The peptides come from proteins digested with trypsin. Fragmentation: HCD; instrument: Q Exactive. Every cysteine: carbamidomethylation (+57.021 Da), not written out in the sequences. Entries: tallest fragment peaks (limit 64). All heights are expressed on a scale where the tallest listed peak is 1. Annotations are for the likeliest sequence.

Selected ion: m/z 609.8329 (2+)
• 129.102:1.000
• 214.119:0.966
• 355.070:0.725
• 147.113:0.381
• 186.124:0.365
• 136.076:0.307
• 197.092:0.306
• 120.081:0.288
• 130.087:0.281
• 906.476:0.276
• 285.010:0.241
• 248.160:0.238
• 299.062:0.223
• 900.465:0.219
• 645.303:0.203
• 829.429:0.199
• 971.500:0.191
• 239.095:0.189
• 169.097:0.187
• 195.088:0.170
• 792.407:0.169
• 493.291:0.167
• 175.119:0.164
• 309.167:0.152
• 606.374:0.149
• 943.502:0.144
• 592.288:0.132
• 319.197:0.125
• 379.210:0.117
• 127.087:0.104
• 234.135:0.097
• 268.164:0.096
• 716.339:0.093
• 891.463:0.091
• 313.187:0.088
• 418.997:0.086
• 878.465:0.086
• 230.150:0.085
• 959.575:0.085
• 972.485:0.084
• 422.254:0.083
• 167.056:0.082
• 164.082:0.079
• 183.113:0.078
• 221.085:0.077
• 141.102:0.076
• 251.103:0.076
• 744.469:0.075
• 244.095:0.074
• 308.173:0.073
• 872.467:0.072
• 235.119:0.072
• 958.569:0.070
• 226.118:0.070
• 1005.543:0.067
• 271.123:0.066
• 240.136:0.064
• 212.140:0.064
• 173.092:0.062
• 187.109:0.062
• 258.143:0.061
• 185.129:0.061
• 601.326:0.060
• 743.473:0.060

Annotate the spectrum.
147.113 y1 +K
248.160 y2 +T
319.197 y3 +A
645.303 b5
716.339 b6 +A
829.429 b7 +L
900.465 b8 +A
971.500 b9 +A
129.102 y1-H2O
130.087 y1-NH3
230.150 y2-H2O
271.123 b2-NH3
872.467 a8
943.502 a9

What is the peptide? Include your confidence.
MRIEDALAATK - probable